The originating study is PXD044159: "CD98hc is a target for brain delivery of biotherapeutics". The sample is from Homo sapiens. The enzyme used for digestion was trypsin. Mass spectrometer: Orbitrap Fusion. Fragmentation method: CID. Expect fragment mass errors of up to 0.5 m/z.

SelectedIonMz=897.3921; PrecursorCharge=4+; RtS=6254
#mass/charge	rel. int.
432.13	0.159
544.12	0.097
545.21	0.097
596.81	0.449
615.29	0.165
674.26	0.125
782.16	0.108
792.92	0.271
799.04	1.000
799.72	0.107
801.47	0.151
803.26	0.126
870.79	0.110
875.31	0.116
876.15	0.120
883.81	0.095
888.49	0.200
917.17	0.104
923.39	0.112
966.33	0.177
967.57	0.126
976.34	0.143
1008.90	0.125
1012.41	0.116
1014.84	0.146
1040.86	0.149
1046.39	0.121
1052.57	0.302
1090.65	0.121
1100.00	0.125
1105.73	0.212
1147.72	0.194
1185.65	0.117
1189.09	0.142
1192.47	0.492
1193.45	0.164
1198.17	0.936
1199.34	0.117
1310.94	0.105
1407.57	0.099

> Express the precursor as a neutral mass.
3585.539 Da [(m/z − 1.00728) × 4].

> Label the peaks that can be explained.
y3 (432.13) | b4 (544.12) | y4 (545.21) | y9++ (596.81) | b5 (615.29) | y5 (674.26) | b6 (801.47) | y6 (803.26) | y7 (966.33) | y15++ (976.34) | b16++ (1012.41) | y16++ (1040.86) | b17++ (1090.65) | y17++ (1105.73) | b18++ (1147.72) | y18++ (1185.65) | b19-H2O++ (1189.09) | y9 (1192.47) | y9 iso1 (1193.45) | b19++ (1198.17) | b21++ (1310.94) | y11 (1407.57)

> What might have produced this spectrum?
1. (tmt)-SVGAAWGTEEC(cam)EEC(cam)PMRNTPEYEELC(cam)PR (99%)